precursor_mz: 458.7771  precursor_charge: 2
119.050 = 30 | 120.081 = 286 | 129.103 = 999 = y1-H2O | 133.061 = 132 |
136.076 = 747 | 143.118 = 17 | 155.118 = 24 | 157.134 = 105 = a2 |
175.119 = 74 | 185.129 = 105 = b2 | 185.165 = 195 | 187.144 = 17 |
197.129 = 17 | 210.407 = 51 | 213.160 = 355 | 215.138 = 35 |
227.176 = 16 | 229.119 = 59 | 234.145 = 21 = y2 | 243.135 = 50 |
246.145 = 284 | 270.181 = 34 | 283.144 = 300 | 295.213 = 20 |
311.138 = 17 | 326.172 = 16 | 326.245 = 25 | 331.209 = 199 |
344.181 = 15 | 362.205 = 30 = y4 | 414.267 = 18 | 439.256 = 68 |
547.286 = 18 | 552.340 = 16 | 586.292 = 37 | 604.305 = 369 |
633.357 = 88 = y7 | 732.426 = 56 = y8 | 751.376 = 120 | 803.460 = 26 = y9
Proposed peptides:
1) LAVGTIGASK [0.90]
Share of listed intensity explained: 28%
Bond coverage: 5 of 9
Source protein: Probable acyl-CoA dehydrogenase (fadE, O32176)
Residues: 269-278
Protein's organism: Bacillus subtilis
Measured neutral mass: 915.540 Da

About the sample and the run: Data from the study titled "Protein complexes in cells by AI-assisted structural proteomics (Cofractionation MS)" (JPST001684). Origin (species): Bacillus subtilis subsp. subtilis str. 168. Sample conditions: strain: 168. Proteolysis: trypsin. The experiment used Q Exactive as its mass spectrometer.